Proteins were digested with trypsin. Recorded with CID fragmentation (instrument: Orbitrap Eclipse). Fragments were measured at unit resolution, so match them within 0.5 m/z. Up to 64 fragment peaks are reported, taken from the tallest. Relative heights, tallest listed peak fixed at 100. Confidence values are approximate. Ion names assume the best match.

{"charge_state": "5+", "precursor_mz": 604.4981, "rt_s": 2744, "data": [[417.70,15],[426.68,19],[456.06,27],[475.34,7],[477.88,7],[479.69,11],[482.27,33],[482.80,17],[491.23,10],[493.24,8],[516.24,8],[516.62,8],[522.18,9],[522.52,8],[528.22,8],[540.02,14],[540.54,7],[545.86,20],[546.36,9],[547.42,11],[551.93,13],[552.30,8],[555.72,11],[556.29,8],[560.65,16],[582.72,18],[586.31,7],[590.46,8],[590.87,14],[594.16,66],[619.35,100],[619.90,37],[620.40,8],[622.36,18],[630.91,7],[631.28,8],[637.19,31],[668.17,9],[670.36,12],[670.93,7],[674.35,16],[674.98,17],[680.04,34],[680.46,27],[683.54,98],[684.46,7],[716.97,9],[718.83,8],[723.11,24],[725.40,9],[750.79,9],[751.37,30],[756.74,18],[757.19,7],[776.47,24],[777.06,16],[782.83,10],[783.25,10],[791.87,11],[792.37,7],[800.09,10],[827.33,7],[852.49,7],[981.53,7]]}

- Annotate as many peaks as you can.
  y_8++ 619.35, y_9++ 683.54, y_10++ 718.83, y_11++ 776.47, y_14+++ 637.19, y_15+++ 680.04, b_2 493.24, b_3 622.36, b_4 751.37, b_5 852.49, b_6 981.53, b_11++ 791.87, b_12++ 827.33, b_2-H2O 475.34

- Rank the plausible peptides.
  [TMTpro]-STEETEEQTQDAQGSEDLK[TMTpro]ER
Confidence in the match: 99%
Other possibilities: none close

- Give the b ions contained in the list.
  b2, b3, b4, b5, b6, b11 and b12.

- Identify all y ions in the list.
  y8, y9, y10, y11, y14 and y15.

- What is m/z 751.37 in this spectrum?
  m/z 751.37: b_4, the first 4 residues (STEE), charge 1+.